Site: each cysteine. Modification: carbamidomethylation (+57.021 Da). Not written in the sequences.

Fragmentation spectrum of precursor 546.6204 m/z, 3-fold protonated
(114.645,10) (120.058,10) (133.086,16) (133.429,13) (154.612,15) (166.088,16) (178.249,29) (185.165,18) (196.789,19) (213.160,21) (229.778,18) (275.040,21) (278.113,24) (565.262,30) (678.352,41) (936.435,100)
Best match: VIYNVIEEIESAMK, highly likely, 90%
Modifications: none | Molecular formula: C73H120N16O24S | Precursor mass error: +0.7 ppm | Share of listed intensity explained: 58% | Cleavages seen: 4 of 13 | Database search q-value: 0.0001 | Neutral mass: 1636.839 Da | Order not shown by the fragments: V1-I2, Y3-I6, E10-K14
Annotated peaks:
m/z 936.435: y8
m/z 678.352: y6
m/z 565.262: y5
m/z 278.113: YN internal
m/z 213.160: b2
m/z 185.165: a2

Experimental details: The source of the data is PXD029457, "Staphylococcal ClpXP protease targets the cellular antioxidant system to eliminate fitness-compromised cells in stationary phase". The sample was obtained from Staphylococcus aureus. Protein digestion was performed with trypsin. The measurements were made on Orbitrap Fusion Lumos.